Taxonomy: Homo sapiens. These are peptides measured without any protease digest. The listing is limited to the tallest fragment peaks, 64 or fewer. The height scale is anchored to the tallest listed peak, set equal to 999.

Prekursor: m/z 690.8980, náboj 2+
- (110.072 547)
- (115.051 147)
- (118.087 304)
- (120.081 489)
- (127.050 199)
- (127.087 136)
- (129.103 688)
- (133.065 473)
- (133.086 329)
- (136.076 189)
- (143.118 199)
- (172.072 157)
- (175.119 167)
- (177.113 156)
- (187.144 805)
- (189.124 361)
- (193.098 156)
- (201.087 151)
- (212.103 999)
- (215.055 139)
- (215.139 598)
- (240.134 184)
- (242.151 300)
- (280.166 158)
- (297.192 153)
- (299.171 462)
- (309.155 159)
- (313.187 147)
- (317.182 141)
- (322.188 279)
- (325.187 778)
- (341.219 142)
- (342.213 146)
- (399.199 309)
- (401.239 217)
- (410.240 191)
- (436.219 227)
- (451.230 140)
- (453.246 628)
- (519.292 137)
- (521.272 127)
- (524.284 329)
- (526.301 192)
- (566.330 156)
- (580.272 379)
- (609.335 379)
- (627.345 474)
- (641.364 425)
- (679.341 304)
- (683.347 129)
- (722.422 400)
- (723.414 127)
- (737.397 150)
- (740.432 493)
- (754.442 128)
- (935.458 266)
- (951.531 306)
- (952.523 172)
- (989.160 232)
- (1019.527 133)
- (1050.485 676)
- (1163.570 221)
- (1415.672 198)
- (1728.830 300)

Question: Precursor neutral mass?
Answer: 1379.781 Da, which is the difference m/z − 1.00728 multiplied by 2.

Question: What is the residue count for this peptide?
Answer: The peptide has 14 residues.

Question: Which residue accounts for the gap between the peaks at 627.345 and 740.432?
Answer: The step is 113.087; leucine or isoleucine (L/I) has residue mass 113.084 and matches it.

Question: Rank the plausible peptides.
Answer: TIAQGGVLPNIQAV, 0.99

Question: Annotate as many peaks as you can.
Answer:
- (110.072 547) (?)
- (115.051 147) (?)
- (118.087 304) (y1+)
- (120.081 489) (?)
- (127.050 199) (?)
- (127.087 136) (?)
- (129.103 688) (?)
- (133.065 473) (?)
- (133.086 329) (?)
- (136.076 189) (?)
- (143.118 199) (?)
- (172.072 157) (?)
- (175.119 167) (?)
- (177.113 156) (?)
- (187.144 805) (a2+)
- (189.124 361) (y2+)
- (193.098 156) (?)
- (201.087 151) (?)
- (212.103 999) (?)
- (215.055 139) (?)
- (215.139 598) (b2+)
- (240.134 184) (?)
- (242.151 300) (?)
- (280.166 158) (?)
- (297.192 153) (?)
- (299.171 462) (y3-H2O+)
- (309.155 159) (?)
- (313.187 147) (int IAQ)
- (317.182 141) (y3+)
- (322.188 279) (?)
- (325.187 778) (int LPN)
- (341.219 142) (?)
- (342.213 146) (?)
- (399.199 309) (?)
- (401.239 217) (?)
- (410.240 191) (?)
- (436.219 227) (?)
- (451.230 140) (?)
- (453.246 628) (b5-H2O+)
- (519.292 137) (?)
- (521.272 127) (?)
- (524.284 329) (int PNIQA)
- (526.301 192) (?)
- (566.330 156) (?)
- (580.272 379) (?)
- (609.335 379) (b7-H2O+)
- (627.345 474) (b7+)
- (641.364 425) (y6+)
- (679.341 304) (?)
- (683.347 129) (?)
- (722.422 400) (b8-H2O+)
- (723.414 127) (?)
- (737.397 150) (?)
- (740.432 493) (b8+)
- (754.442 128) (y7+)
- (935.458 266) (?)
- (951.531 306) (b10+)
- (952.523 172) (?)
- (989.160 232) (?)
- (1019.527 133) (?)
- (1050.485 676) (?)
- (1163.570 221) (?)
- (1415.672 198) (?)
- (1728.830 300) (?)